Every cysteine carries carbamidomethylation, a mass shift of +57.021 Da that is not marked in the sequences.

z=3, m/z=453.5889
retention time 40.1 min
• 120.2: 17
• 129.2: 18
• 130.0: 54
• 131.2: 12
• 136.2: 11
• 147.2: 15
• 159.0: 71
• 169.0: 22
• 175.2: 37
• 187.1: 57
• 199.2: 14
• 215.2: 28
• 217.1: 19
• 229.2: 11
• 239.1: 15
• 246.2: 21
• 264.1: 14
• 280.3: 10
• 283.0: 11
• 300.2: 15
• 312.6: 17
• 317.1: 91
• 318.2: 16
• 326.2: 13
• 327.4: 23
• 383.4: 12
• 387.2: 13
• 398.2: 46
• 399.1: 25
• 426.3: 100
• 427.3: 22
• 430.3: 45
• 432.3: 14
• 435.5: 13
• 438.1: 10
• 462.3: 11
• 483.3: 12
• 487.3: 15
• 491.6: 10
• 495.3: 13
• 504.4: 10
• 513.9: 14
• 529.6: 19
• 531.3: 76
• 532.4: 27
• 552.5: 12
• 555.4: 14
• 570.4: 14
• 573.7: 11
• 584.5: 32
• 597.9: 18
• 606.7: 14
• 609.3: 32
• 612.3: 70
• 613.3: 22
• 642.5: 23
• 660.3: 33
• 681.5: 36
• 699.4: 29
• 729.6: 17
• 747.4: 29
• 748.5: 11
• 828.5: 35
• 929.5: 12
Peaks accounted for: 175.2 [y1]; 246.2 [y2]; 317.1 [y3]; 430.3 [y4]; 531.3 [y5]; 660.3 [y6]; 747.4 [y7]; 426.3 [b4]; 612.3 [b5]; 699.4 [b6]; 828.5 [b7]; 929.5 [b8]; 300.2 [y3-NH3]; 159.0 [immonium W]; 427.3 [b4 iso1]; 532.4 [y5 iso1]; 613.3 [b5 iso1]; 748.5 [y7 iso1]
Best candidate: RAVVWSETIAAR (prob. 99%)
Mods: none; Precursor mass error: -1.3 ppm; Intensity explained: 47%; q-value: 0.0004; Observed mass: 1357.745 Da

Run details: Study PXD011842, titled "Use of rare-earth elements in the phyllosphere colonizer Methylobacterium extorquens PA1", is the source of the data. This sample is of Methylorubrum extorquens PA1 origin. Conditions of this sample: strain: PA1; material: bacterial cells. enzyme=trypsin. Which instrument and fragmentation? Orbitrap Fusion and HCD. Fragments were measured at unit resolution, so match them within 0.5 m/z.